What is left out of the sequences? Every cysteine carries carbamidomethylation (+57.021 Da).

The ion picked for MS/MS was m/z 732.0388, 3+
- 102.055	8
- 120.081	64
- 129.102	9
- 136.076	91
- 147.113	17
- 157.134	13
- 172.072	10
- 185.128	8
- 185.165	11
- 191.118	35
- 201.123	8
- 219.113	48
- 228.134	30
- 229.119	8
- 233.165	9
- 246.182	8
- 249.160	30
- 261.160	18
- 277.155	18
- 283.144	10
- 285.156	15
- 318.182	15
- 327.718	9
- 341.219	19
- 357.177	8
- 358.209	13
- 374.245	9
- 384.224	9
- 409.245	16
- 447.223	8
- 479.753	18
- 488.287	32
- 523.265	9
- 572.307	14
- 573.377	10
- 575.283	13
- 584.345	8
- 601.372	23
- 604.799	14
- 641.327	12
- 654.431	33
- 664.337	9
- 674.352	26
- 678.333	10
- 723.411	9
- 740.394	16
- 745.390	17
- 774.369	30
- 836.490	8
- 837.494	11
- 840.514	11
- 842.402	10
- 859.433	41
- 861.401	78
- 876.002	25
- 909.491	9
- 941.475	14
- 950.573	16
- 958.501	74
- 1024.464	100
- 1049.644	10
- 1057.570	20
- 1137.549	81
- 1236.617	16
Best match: AFVEQVANVVLYSSDYYVK (99%)
PTMs: none
Chemical formula: C103H152N22O31
Precursor mass error: -2.2 ppm
Explained intensity: 70%
Bonds covered: 16 of 18
Source protein: S-arrestin (SAG, P10523)
Species: Homo sapiens
Measured neutral mass: 2193.095 Da
Stretches of unproven order: A1-F2, S14-D15
Annotation: 102.055 is E immonium, 120.081 is F immonium, 129.102 is y1-H2O, 136.076 is Y immonium, 147.113 is y1, 191.118 is a2, 201.123 is VE-CO internal, 219.113 is b2, 228.134 is QV internal, 229.119 is VE internal, 246.182 is y2, 249.160 is LY-CO internal, 277.155 is LY internal, 285.156 is VAN internal, 318.182 is b3, 357.177 is VEQ internal, 384.224 is VANV internal, 409.245 is y3, 447.223 is b4, 572.307 is y4, 575.283 is b5, 674.352 is b6, 745.390 is b7, 774.369 is y6, 842.402 is b8-NH3, 859.433 is b8, 861.401 is y7, 941.475 is b9-NH3, 958.501 is b9, 1024.464 is y8, 1057.570 is b10, 1137.549 is y9, 1236.617 is y10

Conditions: Sampled organism(s): Homo sapiens. Sample details: clinical group: histologically normal; time: adult; material: retina; extract: SDS-PAGE gel protein fractionation; method: gel fractionation, LTQ Orbitrap Velos; fraction: 04. The sample was digested using trypsin. Which fragmentation method? HCD.